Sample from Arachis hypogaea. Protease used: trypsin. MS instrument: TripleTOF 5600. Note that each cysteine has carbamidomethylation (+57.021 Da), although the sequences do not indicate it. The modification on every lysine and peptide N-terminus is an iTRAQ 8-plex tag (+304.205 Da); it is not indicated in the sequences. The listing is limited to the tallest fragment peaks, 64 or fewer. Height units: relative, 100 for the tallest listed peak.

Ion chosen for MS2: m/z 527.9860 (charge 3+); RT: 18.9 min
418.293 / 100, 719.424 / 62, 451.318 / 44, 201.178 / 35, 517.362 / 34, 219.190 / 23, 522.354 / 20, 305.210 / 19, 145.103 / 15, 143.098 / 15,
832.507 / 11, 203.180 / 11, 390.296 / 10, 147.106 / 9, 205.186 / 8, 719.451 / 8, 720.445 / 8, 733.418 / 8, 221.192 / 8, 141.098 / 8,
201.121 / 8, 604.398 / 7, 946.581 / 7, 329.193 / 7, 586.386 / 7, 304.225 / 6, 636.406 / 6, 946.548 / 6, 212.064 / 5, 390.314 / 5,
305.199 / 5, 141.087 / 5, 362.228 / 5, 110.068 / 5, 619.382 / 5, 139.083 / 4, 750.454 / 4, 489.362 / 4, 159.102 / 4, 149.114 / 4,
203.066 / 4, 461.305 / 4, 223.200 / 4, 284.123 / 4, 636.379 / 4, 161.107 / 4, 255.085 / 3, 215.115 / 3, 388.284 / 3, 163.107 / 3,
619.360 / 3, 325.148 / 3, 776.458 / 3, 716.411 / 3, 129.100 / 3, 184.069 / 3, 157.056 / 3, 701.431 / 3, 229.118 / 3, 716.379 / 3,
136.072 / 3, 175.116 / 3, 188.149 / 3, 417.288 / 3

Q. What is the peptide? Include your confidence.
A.
1. LVSDLNNAK - very high

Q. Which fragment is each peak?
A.
| m/z | ion |
|---|---|
| 203.07 | internal SD |
| 229.12 | internal DL |
| 305.21 | cleaved tag |
| 390.30 | a1 |
| 418.29 | b1 |
| 451.32 | y1 |
| 517.36 | b2 |
| 522.35 | y2 |
| 586.39 | b3-H2O |
| 604.40 | b3 |
| 719.42 | b4 |
| 733.42 | y4-NH3 |
| 832.51 | b5 |
| 946.55 | b6 |

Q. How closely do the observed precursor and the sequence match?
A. m/z calculated: 527.9855. Resulting error: +0.9 ppm.

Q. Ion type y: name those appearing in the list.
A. y1 and y2.

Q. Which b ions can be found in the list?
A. b1, b2, b3, b4, b5 and b6.